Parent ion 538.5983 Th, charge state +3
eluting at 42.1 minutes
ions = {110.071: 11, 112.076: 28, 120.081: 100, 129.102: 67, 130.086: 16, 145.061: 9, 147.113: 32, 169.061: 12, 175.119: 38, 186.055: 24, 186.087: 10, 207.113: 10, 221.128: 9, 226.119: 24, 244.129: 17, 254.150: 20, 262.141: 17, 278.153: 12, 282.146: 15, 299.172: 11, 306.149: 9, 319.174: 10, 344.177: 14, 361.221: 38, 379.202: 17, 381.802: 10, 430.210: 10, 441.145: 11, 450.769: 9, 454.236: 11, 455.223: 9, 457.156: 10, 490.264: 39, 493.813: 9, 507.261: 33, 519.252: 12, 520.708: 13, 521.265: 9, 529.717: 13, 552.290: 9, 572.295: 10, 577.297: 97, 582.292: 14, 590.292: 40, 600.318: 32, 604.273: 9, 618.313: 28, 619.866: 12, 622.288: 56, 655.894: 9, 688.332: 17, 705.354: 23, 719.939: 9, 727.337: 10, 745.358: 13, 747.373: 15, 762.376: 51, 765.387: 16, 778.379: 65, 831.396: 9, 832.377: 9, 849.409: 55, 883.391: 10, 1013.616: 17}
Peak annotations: 175.119 is y1; 361.221 is y3; 490.264 is y4; 577.297 is y5; 705.354 is y6; 762.376 is y7; 849.409 is y8; 244.129 is b2; 618.313 is b6; 765.387 is b7; 455.223 is b9(2+); 519.252 is b10(2+); 688.332 is y6-17; 344.177 is y6-18(2+); 745.358 is y7-17; 831.396 is y8-18; 832.377 is y8-17; 226.119 is b2-18; 747.373 is b7-18; 145.061 is int(SG); 186.087 is int(GQ); 120.081 is imm F
Potential peptides:
1. KDSVSTFSGQSESVR | 99%
Modified residues: none
Precursor mass error: +2.3 ppm
Intensity explained: 46%
Protein match: GATOR2 complex protein WDR24 (WDR24, Q96S15)
Observed mass: 1612.773 Da
Order taken from the database: K1-D2, S3-T6, S13-V14

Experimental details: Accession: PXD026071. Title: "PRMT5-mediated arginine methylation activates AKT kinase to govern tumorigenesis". Material from Homo sapiens was analysed. The study asks whether arginine methylation directly regulates AKT kinase activity and identifies PRMT5-mediated symmetric dimethylation of AKT1 at R391. For mass spectrometry, HA-AKT1 was expressed in HEK293T cells, immunoprecipitated, gel-purified and digested to map the methylation site. Experimental condition: strain: HEK293T; material: cells; genotype: HA-AKT1 overexpression; time: 48 h post transfection; extract: HA immunoprecipitation, AKT1 gel band. Proteolytic enzyme: trypsin. Fragmentation was carried out by HCD, with Orbitrap Fusion Lumos as the instrument.